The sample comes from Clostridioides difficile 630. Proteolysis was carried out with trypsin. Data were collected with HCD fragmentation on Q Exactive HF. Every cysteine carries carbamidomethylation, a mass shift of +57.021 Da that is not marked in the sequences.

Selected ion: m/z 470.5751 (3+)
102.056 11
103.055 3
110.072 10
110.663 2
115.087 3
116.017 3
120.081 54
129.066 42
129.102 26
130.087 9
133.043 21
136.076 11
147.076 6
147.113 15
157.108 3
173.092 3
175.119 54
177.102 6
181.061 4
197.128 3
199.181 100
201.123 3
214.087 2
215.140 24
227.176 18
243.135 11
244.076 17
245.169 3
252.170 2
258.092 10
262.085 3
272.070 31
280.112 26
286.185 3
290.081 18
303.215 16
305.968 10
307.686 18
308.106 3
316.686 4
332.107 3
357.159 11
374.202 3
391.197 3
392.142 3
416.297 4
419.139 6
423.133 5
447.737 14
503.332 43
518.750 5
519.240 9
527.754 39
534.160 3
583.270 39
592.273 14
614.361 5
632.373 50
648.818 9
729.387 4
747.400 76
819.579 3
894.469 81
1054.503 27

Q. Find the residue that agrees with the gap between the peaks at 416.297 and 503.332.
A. Observed difference: 87.035. Matching residue: serine (S). Residue mass: 87.032.

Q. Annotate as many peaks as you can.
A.
mz,ion
175.119,y1 +R
303.215,y2 +K
416.297,y3 +L
503.332,y4 +S
252.170,y4(2+)
632.373,y5 +E
316.686,y5(2+)
747.400,y6 +D
374.202,y6(2+)
894.469,y7 +F
447.737,y7(2+)
1054.503,y8 +C
527.754,y8(2+)
592.273,y9(2+) +E
648.818,y10(2+) +L
227.176,b2 +LL
157.108,y1-H2O
286.185,y2-NH3
614.361,y5-H2O
307.686,y5-H2O(2+)
729.387,y6-H2O
518.750,y8-H2O(2+)
519.240,y8-NH3(2+)
583.270,y9-H2O(2+)
199.181,a2
201.123,SL internal
215.140,LE-CO internal
243.135,LE internal
262.085,EC-CO internal
272.070,EC-H2O internal
280.112,CF-CO internal
290.081,EC internal
308.106,CF internal
332.107,DES internal
423.133,CFD internal
102.056,imm(E)
120.081,imm(F)
133.043,imm(C(cam))

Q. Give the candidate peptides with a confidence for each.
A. LLECFDESLKR
Estimated probability: 0.99

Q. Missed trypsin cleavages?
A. No cut occurred after K10, so the count is 1.

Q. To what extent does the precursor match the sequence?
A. Theory gives m/z 470.5746; the error is then +1.0 ppm.